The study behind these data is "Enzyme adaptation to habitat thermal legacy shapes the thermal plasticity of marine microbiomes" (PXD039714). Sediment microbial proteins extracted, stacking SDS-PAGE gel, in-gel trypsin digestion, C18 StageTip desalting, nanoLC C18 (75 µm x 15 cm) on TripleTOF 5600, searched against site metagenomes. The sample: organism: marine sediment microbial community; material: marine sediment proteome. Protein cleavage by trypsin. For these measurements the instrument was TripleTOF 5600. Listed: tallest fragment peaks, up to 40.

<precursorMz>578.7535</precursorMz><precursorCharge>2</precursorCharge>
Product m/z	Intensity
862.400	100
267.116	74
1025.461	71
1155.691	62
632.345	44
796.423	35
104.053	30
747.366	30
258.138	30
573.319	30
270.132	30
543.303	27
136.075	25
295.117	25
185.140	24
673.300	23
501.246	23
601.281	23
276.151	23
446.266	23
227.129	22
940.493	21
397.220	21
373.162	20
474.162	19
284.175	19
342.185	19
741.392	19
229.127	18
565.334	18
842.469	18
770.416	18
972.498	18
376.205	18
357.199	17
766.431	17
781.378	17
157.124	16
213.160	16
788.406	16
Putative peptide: MYDDWGLEK (high)
Chemical formula: C52H73N11O17S
Explained intensity: 39%
Backbone bonds with an ion: 6 of 8
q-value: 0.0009
Neutral mass: 1155.492 Da
Residues the ladder does not order: G6-L7, E8-K9
Fragment matches:
276.151	y2
446.266	y4
632.345	y5
747.366	y6
862.400	y7
1025.461	y8
267.116	a2
474.162	internal-DDWG
104.053	imm(M)
136.075	imm(Y)